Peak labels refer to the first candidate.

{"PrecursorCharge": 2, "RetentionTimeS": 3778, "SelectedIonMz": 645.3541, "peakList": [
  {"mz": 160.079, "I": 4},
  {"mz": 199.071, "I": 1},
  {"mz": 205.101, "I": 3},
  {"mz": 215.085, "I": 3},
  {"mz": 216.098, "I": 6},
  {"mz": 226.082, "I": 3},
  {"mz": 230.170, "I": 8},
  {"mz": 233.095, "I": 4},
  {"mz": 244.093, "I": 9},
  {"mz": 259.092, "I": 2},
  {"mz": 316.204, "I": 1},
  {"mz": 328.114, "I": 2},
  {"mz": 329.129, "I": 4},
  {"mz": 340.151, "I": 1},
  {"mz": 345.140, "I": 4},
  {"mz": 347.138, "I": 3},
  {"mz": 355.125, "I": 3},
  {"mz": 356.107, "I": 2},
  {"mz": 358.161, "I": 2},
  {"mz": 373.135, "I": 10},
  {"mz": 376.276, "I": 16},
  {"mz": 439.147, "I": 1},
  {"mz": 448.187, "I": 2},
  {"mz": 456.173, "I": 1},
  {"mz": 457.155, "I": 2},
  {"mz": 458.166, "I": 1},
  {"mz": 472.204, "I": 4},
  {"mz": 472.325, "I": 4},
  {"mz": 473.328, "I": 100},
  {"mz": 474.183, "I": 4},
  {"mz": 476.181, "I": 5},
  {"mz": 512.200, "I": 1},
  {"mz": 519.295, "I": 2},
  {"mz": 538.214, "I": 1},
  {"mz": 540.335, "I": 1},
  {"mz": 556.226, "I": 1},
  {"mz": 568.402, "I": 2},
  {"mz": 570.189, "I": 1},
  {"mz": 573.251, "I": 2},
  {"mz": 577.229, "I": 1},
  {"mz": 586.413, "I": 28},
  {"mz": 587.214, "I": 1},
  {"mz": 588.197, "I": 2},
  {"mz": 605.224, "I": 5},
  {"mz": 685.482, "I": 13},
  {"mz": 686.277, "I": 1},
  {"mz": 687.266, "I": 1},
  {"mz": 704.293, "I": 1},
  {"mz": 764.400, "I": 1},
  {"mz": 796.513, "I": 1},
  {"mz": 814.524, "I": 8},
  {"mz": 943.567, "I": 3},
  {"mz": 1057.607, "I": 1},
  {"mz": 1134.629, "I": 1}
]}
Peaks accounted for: 376.276 y1, 473.328 y2, 586.413 y3, 685.482 y4, 814.524 y5, 943.567 y6, 1057.607 y7, 233.095 b2, 347.138 b3, 476.181 b4, 605.224 b5, 704.293 b6, 568.402 y3-H2O, 796.513 y5-H2O, 215.085 b2-H2O, 329.129 b3-H2O, 458.166 b4-H2O, 587.214 b5-H2O, 588.197 b5-NH3, 686.277 b6-H2O, 687.266 b6-NH3, 205.101 a2, 448.187 a4, 577.229 a5, 216.098 int TN, 226.082 int NE-H2O, 244.093 int NE, 259.092 int EE, 340.151 int EEV-H2O, 345.140 int TNE, 355.125 int NEE-H2O, 358.161 int EEV, 373.135 int NEE, 472.204 int NEEV, 474.183 int TNEE, 230.170 intact tag
Assignment: MTNEEVLPK(+229.16), very high, 99%
Mods: a TMT 6/10/11-plex tag on K9
Mass error: +2.8 ppm
Share of listed intensity explained: 90%
Backbone bonds with an ion: 7 of 8
Protein: Acyl carrier protein (acpP, A0A0E3CZK3)
Protein positions: 1-9
Protein's organism: Lacticaseibacillus rhamnosus
Observed mass: 1288.694 Da

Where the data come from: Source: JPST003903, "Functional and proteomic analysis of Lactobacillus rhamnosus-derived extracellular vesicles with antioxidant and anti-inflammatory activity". Organism: Lacticaseibacillus rhamnosus. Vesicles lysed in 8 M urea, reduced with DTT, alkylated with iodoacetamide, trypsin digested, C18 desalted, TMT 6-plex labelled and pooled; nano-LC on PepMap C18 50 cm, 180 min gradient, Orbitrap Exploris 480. Recorded for this sample: strain: BS-Pro-8 (KCTC 15876BP); material: bacterial vesicles (extracellular vesicles and cell-derived vesicles, pooled); method: TMT 6-plex, nano-LC C18, Orbitrap Exploris 480; tmt channels: extracellular vesicles and cell-derived vesicles. The protease used was trypsin. Fragmentation | HCD.